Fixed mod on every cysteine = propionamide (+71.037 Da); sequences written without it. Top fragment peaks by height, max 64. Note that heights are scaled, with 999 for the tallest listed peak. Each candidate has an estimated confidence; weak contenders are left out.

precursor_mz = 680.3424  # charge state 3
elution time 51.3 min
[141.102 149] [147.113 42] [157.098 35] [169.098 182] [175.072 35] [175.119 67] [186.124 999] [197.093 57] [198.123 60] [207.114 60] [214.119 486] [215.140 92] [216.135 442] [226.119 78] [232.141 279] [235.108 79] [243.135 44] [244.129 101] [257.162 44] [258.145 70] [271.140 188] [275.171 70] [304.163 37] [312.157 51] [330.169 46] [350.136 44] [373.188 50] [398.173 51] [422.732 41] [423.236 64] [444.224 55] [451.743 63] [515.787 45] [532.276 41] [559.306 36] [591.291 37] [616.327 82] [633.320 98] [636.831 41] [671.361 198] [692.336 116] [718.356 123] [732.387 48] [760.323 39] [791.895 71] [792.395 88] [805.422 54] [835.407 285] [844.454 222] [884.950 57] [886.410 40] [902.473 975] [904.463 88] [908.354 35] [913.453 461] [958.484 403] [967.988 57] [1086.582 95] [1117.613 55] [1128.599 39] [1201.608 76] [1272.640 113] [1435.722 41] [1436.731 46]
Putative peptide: NVGVSFYADKPEVTQEQK (0.99)
Elemental formula: C90H139N23O31
Mass error: +2.3 ppm
Matched intensity: 59%
Bond coverage: 14 of 17
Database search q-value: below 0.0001
Observed mass: 2038.005 Da
Identified fragments: y(1) (147.113); int VG (157.098); a(2) (186.124); b(2)-NH3 (197.093); int SF-CO (207.114); b(2) (214.119); int DK-CO (216.135); int SF (235.108); int DK (244.129); y(2)-H2O (257.162); y(2)-NH3 (258.145); b(3) (271.140); y(2) (275.171); int EVT-H2O (312.157); int EVT (330.169); int YAD (350.136); int SFY (398.173); y(4) (532.276); y(5) (633.320); y(11)^2 (636.831); y(12)^2 (718.356); y(6) (732.387); y(13)^2 (791.895); y(13)^2 iso1 (792.395); y(14)^2 (835.407); y(15)^2 (884.950); y(16)^2 (913.453); y(8) (958.484); y(9) (1086.582); y(10) (1201.608); y(11) (1272.640); y(12) (1435.722); y(12) iso1 (1436.731)

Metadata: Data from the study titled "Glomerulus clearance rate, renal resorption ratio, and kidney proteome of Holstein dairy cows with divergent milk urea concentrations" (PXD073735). Sample species: Bos taurus. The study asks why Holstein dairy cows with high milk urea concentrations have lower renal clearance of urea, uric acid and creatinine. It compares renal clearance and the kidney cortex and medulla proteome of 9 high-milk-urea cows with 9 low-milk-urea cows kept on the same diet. Sample details: strain: German Holstein; material: kidney cortex and medulla; medium: total mixed ration, 15% crude protein. The peptides result from digestion with trypsin. Acquired on Q Exactive HF.